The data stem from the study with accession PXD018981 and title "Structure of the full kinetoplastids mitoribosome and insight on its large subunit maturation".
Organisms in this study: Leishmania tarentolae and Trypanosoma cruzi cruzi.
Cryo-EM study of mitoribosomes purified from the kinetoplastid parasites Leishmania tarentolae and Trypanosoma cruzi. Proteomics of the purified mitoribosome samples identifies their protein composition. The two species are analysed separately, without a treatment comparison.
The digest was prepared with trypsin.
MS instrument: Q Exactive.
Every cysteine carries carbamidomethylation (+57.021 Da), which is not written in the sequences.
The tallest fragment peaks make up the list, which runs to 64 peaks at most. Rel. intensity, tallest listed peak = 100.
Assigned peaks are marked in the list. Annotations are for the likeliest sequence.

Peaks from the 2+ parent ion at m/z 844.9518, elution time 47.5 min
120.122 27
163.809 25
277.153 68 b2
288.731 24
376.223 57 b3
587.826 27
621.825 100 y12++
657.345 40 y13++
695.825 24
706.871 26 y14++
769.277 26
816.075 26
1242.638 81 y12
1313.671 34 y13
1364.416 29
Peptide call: IYVAPGKEGDVGEAKR, probability 0.60
Neutral mass: 1687.889 Da